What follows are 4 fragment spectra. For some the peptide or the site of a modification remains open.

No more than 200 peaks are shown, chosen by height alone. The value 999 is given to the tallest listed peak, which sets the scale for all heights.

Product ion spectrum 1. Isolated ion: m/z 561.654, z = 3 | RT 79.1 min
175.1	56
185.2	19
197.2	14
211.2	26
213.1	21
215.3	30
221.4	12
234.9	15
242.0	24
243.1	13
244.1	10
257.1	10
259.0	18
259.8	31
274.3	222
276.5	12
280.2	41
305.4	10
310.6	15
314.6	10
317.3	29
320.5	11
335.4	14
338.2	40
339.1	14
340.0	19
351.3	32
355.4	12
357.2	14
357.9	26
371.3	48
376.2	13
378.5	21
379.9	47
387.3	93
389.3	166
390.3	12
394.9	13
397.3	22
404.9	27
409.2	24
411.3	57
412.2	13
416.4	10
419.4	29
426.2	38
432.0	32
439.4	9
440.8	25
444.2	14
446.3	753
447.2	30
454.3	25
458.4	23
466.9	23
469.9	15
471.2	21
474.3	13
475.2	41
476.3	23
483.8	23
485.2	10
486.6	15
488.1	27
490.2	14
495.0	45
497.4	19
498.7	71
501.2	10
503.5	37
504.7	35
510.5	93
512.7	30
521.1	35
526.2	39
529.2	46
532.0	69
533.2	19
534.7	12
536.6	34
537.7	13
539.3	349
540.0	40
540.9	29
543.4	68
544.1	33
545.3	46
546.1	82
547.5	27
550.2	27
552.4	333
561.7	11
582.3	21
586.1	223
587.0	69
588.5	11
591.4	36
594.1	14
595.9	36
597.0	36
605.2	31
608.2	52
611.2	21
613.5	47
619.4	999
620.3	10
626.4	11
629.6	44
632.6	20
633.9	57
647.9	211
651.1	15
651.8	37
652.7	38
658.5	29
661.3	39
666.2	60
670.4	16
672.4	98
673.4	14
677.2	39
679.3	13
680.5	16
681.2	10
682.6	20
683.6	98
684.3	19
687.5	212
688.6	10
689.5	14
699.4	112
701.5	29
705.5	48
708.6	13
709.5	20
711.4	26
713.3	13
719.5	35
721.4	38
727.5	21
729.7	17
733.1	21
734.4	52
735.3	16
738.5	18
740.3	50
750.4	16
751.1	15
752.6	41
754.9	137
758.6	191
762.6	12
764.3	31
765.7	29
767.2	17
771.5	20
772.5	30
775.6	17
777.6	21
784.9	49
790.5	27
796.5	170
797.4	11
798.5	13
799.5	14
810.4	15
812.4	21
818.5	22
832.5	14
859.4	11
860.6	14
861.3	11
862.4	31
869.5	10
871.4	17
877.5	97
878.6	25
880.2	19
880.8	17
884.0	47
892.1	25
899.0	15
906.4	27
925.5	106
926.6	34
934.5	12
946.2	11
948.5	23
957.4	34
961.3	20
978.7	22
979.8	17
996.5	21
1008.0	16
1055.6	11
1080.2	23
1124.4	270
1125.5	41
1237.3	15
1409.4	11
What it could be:
* NTTEKLGVSAPTIPVR - low
Precursor neutral mass: 1681.940 Da
Peaks accounted for: y1 = 175.1 | y2 = 274.3 | b3 = 317.3 | y3 = 371.3 | b4 = 446.3 | b4 13C = 447.2 | y12²⁺ = 619.4 | b13-H2O²⁺ = 647.9 | b6 = 687.5 | b6 13C = 688.6 | b15²⁺ = 754.9

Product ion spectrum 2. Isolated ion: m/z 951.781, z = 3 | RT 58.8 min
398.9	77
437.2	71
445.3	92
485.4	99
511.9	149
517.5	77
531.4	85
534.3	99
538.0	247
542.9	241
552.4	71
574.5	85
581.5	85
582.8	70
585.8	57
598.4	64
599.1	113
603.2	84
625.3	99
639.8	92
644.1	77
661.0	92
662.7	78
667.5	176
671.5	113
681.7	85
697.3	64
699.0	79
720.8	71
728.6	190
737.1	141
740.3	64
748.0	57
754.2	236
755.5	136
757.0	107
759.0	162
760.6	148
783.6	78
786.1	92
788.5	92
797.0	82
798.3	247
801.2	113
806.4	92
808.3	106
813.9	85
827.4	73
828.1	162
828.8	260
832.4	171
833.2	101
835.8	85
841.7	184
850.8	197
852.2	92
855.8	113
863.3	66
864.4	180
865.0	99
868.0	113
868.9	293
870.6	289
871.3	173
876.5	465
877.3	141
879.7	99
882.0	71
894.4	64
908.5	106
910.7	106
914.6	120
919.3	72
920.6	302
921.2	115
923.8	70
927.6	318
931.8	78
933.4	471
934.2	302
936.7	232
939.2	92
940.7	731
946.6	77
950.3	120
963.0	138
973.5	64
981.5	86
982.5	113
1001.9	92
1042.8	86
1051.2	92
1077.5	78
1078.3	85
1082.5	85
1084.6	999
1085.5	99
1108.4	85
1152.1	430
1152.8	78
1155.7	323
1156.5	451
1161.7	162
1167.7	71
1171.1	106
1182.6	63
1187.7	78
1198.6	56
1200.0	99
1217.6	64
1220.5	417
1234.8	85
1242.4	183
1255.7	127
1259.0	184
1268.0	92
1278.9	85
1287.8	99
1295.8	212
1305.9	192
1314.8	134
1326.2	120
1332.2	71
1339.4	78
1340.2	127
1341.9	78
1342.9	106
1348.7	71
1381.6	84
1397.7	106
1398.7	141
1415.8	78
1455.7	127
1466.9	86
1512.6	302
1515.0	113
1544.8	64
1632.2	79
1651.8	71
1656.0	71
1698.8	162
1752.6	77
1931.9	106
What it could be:
* LLSTHSDEVTDSINWASGEDDHVVAR - high
Formula: C120H185N35O46 | Intensity explained: 31% | Bonds covered: 13 of 25 | Precursor neutral mass: 2852.321 Da
Peaks accounted for: b5-H2O = 534.3 | b5 = 552.4 | y5 = 581.5 | y12²⁺ = 671.5 | y13²⁺ = 728.6 | b14-H2O²⁺ = 748.0 | b7 = 754.2 | b14²⁺ = 757.0 | y15²⁺ = 828.8 | y24³⁺ or b16-H2O²⁺ = 876.5 | y17-H2O²⁺ = 927.6 | y17²⁺ = 936.7 | y8 = 940.7 | b9 = 982.5 | y10 = 1084.6 | y10 13C = 1085.5 | y20²⁺ = 1108.4 | y11 = 1155.7 | b11 = 1198.6 | y22²⁺ = 1220.5 | b24-H2O²⁺ = 1295.8 | b25²⁺ = 1340.2 | b13 = 1398.7 | y13 = 1455.7 | b14 = 1512.6 | y15 = 1656.0 | b15 = 1698.8

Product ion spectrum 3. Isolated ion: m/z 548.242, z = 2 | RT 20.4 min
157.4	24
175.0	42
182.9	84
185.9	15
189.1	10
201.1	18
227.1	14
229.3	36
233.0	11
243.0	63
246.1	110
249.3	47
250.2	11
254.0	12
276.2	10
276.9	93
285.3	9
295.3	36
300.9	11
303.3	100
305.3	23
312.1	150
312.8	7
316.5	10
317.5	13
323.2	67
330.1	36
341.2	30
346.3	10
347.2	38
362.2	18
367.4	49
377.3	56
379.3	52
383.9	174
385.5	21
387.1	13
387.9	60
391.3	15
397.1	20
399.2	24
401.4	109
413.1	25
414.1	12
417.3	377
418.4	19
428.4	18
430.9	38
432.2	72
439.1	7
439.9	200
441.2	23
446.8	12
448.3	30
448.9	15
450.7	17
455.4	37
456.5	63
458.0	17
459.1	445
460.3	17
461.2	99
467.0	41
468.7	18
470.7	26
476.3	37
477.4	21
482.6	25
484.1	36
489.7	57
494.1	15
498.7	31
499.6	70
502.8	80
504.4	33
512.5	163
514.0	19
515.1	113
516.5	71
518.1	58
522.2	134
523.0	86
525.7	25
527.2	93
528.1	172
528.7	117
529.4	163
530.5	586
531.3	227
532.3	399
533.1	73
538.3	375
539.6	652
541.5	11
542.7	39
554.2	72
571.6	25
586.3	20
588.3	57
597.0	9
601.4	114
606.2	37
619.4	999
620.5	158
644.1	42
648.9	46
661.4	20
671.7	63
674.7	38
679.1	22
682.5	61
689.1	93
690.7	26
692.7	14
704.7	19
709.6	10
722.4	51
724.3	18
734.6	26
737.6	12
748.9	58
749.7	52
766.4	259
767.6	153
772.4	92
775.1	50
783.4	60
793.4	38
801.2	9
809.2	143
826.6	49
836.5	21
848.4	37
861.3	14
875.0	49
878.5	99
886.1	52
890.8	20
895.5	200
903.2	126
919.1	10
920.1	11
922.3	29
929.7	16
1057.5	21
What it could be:
* EAEFSDNQR - very high
Formula: C44H66N14O19 | Intensity explained: 34% | Bonds covered: 6 of 8 | Precursor neutral mass: 1094.469 Da
Peaks accounted for: y2 = 303.3 | y6²⁺ = 383.9 | y3 = 417.3 | y3 13C = 418.4 | y4 = 532.3 | precursor-H2O²⁺ = 539.6 | y5-H2O = 601.4 | y5 = 619.4 | y5 13C = 620.5 | b6-H2O = 661.4 | y6 = 766.4 | y6 13C = 767.6 | b7 = 793.4 | y7-NH3 = 878.5 | y7 = 895.5

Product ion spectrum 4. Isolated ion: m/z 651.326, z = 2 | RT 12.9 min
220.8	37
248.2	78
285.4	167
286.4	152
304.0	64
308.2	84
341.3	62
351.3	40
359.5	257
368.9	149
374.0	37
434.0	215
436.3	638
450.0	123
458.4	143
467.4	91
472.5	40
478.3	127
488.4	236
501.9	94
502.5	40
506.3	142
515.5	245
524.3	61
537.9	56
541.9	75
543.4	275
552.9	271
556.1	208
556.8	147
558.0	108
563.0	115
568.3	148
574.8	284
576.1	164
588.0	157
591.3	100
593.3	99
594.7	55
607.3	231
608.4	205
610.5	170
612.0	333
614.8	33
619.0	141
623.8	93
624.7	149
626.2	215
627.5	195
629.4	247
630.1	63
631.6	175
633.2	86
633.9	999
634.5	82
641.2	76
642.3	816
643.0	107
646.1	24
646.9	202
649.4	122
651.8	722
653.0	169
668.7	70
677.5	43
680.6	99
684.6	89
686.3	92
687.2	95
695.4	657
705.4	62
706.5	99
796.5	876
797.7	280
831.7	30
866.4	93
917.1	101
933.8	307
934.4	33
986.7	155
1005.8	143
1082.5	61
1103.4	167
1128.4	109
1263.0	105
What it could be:
* TPVAHTTSASSSR - very high
Formula: C52H88N18O21 | Intensity explained: 25% | Bonds covered: 4 of 12 | Precursor neutral mass: 1300.637 Da
Peaks accounted for: a4 = 341.3 | b4-H2O = 351.3 | y4 = 436.3 | y9²⁺ = 467.4 | a5 = 478.3 | b5 = 506.3 | b6 = 607.3 | precursor-H2O²⁺ = 642.3 | y7 = 695.4 | y8 = 796.5 | b9 = 866.4

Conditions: Sample species: Homo sapiens. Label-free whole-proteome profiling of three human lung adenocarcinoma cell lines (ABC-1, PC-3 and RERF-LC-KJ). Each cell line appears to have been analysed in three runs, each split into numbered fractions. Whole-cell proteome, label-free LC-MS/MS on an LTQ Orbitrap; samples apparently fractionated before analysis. The protein sample was treated with trypsin for digestion. Data were collected with CID fragmentation on LTQ Orbitrap. MS2 resolution: low (0.5 m/z tolerance).